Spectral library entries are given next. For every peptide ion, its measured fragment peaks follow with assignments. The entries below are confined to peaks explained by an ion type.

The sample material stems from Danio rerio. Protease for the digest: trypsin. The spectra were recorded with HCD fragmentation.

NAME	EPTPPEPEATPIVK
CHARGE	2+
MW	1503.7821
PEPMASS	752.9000
pk 1278.6953 5 "y12"
pk 1177.6488 30 "y11"
pk 1159.6344 2 "y11-18"
pk 1080.5962 33 "y10"
pk 1062.5825 2 "y10-18"
pk 983.5428 6 "y9"
pk 965.5324 3 "y9-18"
pk 854.5000 51 "y8"
pk 836.4951 2 "y8-18"
pk 757.4470 2 "y7"
pk 633.2905 2 "b6-18"
pk 630.8468 2 "y12-18(2+)"
pk 628.4046 4 "y6"
pk 625.2814 2 "internal-PEPEAT"
pk 621.2885 2 "internal-PPEPEA"
pk 609.3268 3 "internal-PEATPI"
pk 589.3282 100 "y11(2+)"
pk 580.3234 3 "y11-18(2+)"
pk 557.3663 5 "y5"
pk 550.2521 2 "internal-PPEPE"
pk 540.8015 6 "y10(2+)"
pk 456.3190 22 "y4"
pk 427.7535 7 "y8(2+)"
pk 425.2041 5 "b4"
pk 407.1934 5 "b4-18"
pk 399.1880 4 "internal-PEAT"
pk 397.2097 2 "a4"
pk 328.1507 3 "b3"
pk 324.1562 17 "internal-PPE"
pk 310.2128 2 "internal-PIV"
pk 310.1404 7 "b3-18"
pk 298.1407 2 "internal-PEA"
pk 296.1613 8 "internal-PTP"
pk 278.1502 2 "internal-PTP-18"
pk 246.1819 13 "y2"
pk 228.1712 2 "y2-18"
pk 227.1032 13 "b2"
pk 211.1447 3 "internal-PI"
pk 209.0927 6 "b2-18"
pk 199.1082 14 "a2"
pk 195.1133 5 "internal-PP"
pk 183.1497 3 "internal-PI-28"
Probability correct: 99%

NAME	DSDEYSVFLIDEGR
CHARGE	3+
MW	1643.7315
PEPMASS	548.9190
pk 1035.5535 5 "y9"
pk 948.5135 6 "y8"
pk 849.4487 40 "y7"
pk 778.2928 7 "b7-18"
pk 702.3796 60 "y6"
pk 697.2325 7 "b6"
pk 679.2213 12 "b6-18"
pk 610.1978 7 "b5"
pk 589.2953 100 "y5"
pk 582.2061 4 "a5"
pk 495.1739 5 "internal-SDEY"
pk 476.2111 87 "y4"
pk 459.1857 7 "y4-17"
pk 447.1367 16 "b4"
pk 429.1253 6 "b4-18"
pk 408.1417 6 "internal-DEY"
pk 361.1839 69 "y3"
pk 343.1737 4 "y3-18"
pk 332.1093 11 "internal-SDE"
pk 318.0945 10 "b3"
pk 300.0830 12 "b3-18"
pk 295.1516 4 "y5(2+)"
pk 293.1148 4 "internal-EY"
pk 275.1032 3 "internal-EY-18"
pk 265.1194 3 "internal-EY-28"
pk 261.1603 9 "internal-FL"
pk 251.1036 4 "internal-YS"
pk 245.0774 29 "internal-DE"
pk 233.1655 18 "internal-FL-28"
pk 232.1411 36 "y2"
pk 229.1188 7 "internal-ID"
pk 227.1763 4 "internal-LI"
pk 217.0829 6 "internal-DE-28"
pk 215.1143 5 "y2-17"
pk 203.0669 17 "b2"
pk 201.1240 5 "internal-ID-28"
pk 199.1811 11 "internal-LI-28"
pk 185.0562 9 "b2-18"
pk 175.1194 12 "y1"
pk 175.0719 18 "a2"
pk 158.0928 8 "y1-17"
Probability correct: 99%

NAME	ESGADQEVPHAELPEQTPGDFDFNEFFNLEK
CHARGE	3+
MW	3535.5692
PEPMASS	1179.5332
pk 1819.8229 20 "y15"
pk 1818.8213 8 "b17"
pk 1801.8104 13 "b17-18+i"
pk 1800.8116 9 "b17-18"
pk 1719.7769 100 "y14+i"
pk 1718.7754 75 "y14"
pk 1717.7748 7 "b16"
pk 1701.7572 12 "y14-17"
pk 1622.7227 16 "b29-17(2+)"
pk 1621.7218 12 "y13"
pk 1590.7134 10 "b15+i"
pk 1589.7106 9 "b15"
pk 1572.6860 8 "b15-17"
pk 1565.7034 8 "y12+i"
pk 1564.6945 6 "y12"
pk 1450.6747 16 "y11+i"
pk 1449.6722 15 "y11"
pk 1363.6157 36 "b13"
pk 1345.6058 19 "b13-18"
pk 1302.6028 16 "y10"
pk 1250.5316 18 "b12"
pk 1232.5171 11 "b12-18"
pk 1187.5770 22 "y9"
pk 1121.4873 8 "b11"
pk 1040.5074 15 "y8"
pk 926.4653 11 "y7"
pk 860.3925 41 "y14(2+)+i"
pk 859.8908 28 "y14(2+)"
pk 816.3383 9 "b8"
pk 797.4218 18 "y6"
pk 717.2701 9 "b7"
pk 699.2598 16 "b7-18"
pk 650.3526 19 "y5"
pk 570.2174 8 "b6-18"
pk 548.2839 44 "internal-PHAEL"
pk 532.2051 21 "internal-PGDFD"
pk 503.2839 18 "y4"
pk 456.2098 14 "internal-PEQT"
pk 442.1579 11 "b5-18"
pk 435.1996 25 "internal-PHAE"
pk 417.1780 8 "internal-PGDF"
pk 389.2398 10 "y3"
pk 355.1621 32 "internal-PEQ"
pk 327.1307 11 "b4-18"
pk 276.1562 13 "y2"
pk 270.1092 23 "internal-PGD"
pk 258.1455 12 "y2-18"
pk 258.1092 7 "internal-QE"
pk 244.0935 14 "internal-DQ"
Probability correct: 98%

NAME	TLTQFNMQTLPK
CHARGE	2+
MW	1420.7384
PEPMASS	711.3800
pk 1208.6196 14 "y10+i"
pk 1207.6163 13 "y10"
pk 1106.5702 7 "y9"
pk 1089.5508 5 "y9-17"
pk 978.5099 26 "y8"
pk 946.4518 3 "b8-18"
pk 831.4418 15 "y7"
pk 717.4053 7 "y6"
pk 586.3560 6 "y5"
pk 569.3320 3 "y5-17"
pk 544.7823 4 "y9-18(2+)"
pk 475.2006 3 "internal-NMQT"
pk 458.2990 7 "y4"
pk 426.2364 4 "b4-18"
pk 374.1520 3 "internal-NMQ"
pk 361.1552 3 "internal-MQT"
pk 357.2504 9 "y3"
pk 316.1877 6 "b3"
pk 298.1772 6 "b3-18"
pk 262.1195 3 "internal-FN"
pk 244.1663 52 "y2"
pk 230.1142 30 "internal-TQ"
pk 226.1556 8 "y2-18"
pk 215.1397 37 "b2"
pk 212.1036 8 "internal-TQ-18"
pk 211.1447 2 "internal-LP"
pk 202.1191 2 "internal-TQ-28"
pk 197.1288 3 "b2-18"
pk 187.1447 100 "a2"
pk 183.1498 2 "internal-LP-28"
Probability correct: 99%